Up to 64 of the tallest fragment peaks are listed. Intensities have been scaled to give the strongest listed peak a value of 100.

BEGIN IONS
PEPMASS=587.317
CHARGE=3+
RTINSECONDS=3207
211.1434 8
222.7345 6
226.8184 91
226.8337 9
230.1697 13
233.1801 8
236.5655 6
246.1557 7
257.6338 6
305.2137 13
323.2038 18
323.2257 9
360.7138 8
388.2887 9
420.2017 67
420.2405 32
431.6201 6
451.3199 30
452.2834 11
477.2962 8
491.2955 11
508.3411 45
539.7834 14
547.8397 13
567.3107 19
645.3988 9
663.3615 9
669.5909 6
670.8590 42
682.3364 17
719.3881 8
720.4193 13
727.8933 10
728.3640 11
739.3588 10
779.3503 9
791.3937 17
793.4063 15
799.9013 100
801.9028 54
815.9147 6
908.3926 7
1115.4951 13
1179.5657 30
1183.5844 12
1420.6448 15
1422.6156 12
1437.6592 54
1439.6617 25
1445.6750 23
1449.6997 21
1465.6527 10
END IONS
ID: (+304.21)-N(+0.98)K(+304.21)ELMDNMR
Assignment confidence: confident, 99%
Modified residues: a TMTpro tag on the N-terminus, deamidation on N1 and a TMTpro tag on K2; Molecular formula: C61[13C]14H128N16[15N]4O23S2; Theoretical neutral mass: 1758.9254 Da; Share of listed intensity explained: 18%; Bonds covered: 7 of 8; Residues whose order the peaks leave open: M5-D6
Peak identities:
420.2017	y3
420.2405	b1
793.4063	b8 2+
305.2137	tag ion
547.8397	b4 2+
491.2955	b3 2+
727.8933	b7 2+
779.3503	y6
719.3881	b7-NH3 2+
908.3926	y7

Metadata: The peptides result from digestion with trypsin. Instrument for these spectra: Orbitrap Fusion Lumos.